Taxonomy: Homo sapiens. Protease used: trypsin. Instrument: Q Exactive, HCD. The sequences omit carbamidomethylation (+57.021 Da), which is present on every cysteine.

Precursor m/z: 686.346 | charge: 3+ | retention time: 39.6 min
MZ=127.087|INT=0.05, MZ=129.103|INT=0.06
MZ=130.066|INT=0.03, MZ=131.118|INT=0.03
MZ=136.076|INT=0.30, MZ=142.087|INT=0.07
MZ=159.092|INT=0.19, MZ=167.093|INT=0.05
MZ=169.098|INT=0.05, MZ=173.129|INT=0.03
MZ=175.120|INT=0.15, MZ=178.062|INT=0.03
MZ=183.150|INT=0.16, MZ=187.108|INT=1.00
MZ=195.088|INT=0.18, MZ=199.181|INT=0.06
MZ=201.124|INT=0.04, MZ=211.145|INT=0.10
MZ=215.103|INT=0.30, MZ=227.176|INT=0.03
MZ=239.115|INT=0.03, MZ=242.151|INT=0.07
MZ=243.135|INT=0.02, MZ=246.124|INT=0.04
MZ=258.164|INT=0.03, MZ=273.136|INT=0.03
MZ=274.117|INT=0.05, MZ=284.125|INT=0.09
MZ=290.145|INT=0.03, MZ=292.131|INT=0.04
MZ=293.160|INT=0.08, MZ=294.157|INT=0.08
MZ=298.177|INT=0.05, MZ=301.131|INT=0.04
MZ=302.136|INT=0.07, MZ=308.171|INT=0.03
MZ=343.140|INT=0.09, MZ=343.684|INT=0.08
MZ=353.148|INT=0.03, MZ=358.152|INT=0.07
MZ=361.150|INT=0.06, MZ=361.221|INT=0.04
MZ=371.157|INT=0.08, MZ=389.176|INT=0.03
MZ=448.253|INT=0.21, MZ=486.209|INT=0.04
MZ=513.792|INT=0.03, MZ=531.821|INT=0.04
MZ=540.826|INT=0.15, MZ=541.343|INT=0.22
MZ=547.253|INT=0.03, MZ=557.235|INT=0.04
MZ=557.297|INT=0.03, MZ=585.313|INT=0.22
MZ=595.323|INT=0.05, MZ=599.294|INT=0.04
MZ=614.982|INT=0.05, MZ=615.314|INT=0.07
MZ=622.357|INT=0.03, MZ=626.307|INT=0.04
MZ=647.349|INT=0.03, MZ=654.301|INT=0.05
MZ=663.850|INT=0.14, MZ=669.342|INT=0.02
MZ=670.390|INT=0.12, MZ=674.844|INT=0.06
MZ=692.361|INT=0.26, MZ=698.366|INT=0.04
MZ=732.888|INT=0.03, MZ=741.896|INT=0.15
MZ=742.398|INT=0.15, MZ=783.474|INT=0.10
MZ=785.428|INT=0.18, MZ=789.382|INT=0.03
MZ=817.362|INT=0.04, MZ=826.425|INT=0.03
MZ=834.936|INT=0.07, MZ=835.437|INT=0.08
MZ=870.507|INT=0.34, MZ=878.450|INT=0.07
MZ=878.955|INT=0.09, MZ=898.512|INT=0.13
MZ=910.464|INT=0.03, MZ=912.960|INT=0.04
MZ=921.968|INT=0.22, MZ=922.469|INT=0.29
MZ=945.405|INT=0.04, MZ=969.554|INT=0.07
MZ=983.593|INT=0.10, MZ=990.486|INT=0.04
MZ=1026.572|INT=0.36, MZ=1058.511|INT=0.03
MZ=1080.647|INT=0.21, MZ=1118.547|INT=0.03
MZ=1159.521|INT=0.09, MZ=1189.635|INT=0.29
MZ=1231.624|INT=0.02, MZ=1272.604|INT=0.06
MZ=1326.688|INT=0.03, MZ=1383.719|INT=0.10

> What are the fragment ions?
175.12 y(1) +R, 361.22 y(3) +SV, 448.25 y(4) +S, 585.31 y(5) +H, 293.16 y(5)(2+), 343.68 y(6)(2+) +T, 785.43 y(7) +V, 898.51 y(8) +L, 969.55 y(9) +A, 1026.57 y(10) +G, 513.79 y(10)(2+), 1189.64 y(11) +Y, 595.32 y(11)(2+), 1326.69 y(12) +H, 663.85 y(12)(2+), 1383.72 y(13) +G, 692.36 y(13)(2+), 741.90 y(14)(2+) +V, 834.94 y(15)(2+) +W, 878.45 y(16)(2+) +S, 921.97 y(17)(2+) +S, 614.98 y(17)(3+), 215.10 b(2) +DV, 302.14 b(3) +S, 1159.52 b(11), 1272.60 b(12) +L, 732.89 y(14)-H2O(2+), 826.43 y(15)-NH3(2+), 912.96 y(17)-H2O(2+), 284.13 b(3)-H2O, 371.16 b(4)-H2O, 557.24 b(5)-H2O, 187.11 a(2), 167.09 internal GH-CO, 173.13 internal VT-CO, 195.09 internal GH, 201.12 internal VT, 239.12 internal TH, 242.15 internal GAL, 246.12 internal SW-CO, 273.14 internal HY-CO, 274.12 internal SW, 292.13 internal YGA, 294.16 internal VGH, 301.13 internal HY, 343.14 internal SSW-H2O, 358.15 internal GHY, 361.15 internal SSW, 136.08 immonium Y, 159.09 immonium W, 615.31 y(17)(3+) M+1, 742.40 y(14)(2+) M+1, 835.44 y(15)(2+) M+1, 878.96 y(16)(2+) M+1, 922.47 y(17)(2+) M+1

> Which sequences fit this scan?
DVSSWVGHYGALVTHSSVR (99%)